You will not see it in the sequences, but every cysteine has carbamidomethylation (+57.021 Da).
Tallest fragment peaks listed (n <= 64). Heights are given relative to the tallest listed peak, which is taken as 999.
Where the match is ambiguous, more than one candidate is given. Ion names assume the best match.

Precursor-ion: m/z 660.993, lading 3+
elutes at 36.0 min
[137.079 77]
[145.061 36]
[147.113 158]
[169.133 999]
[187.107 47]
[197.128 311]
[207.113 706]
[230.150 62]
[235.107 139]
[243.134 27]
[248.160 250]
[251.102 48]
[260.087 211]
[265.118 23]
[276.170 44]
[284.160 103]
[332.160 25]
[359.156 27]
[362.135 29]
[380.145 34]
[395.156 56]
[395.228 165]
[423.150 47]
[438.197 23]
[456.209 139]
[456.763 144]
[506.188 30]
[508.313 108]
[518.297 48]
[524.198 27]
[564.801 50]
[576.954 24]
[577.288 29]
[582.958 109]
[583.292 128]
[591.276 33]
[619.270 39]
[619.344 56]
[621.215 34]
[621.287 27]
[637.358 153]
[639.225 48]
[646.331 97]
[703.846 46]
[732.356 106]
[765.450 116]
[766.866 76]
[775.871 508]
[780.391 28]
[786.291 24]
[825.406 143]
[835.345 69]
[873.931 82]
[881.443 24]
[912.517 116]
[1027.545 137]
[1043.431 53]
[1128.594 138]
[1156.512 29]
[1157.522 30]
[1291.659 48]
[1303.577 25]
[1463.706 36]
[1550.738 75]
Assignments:
y1: 147.113
y2: 248.160
y3: 395.228
y4: 508.313
y5: 637.358
y6: 765.450
y7: 912.517
y7++: 456.763
y8: 1027.545
y9: 1128.594
y9++: 564.801
y10: 1291.659
y10++: 646.331
y11++: 703.846
y12: 1463.706
y12++: 732.356
y13: 1550.738
y13++: 775.871
y14++: 825.406
y15++: 873.931
y15+++: 582.958
b2: 235.107
b3: 332.160
y2-H2O: 230.150
y5-H2O: 619.344
y13-H2O++: 766.866
a2: 207.113
int. SG: 145.061
int. PV-CO: 169.133
int. VS: 187.107
int. PV: 197.128
int. EL: 243.134
int. SGD: 260.087
int. YT: 265.118
int. FK: 276.170
int. PVS: 284.160
int. VSGD: 359.156
int. DYT-H2O: 362.135
int. DYT: 380.145
int. SGDY: 423.150
int. PVSGD: 456.209
int. FKEL: 518.297
int. PVSGDY: 619.270
y15+++ M+1: 583.292
Top hit: AYPVSGDYTDFKELFTK (prob. 99%)
Molecular formula: C93H133N19O29
Theoretical neutral mass: 1979.9517 Da
Observed mass: 1979.957 Da
Residues the ladder does not order: A1-Y2

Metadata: The proteins underwent trypsin digestion. MS/MS on Q Exactive, fragmentation by HCD.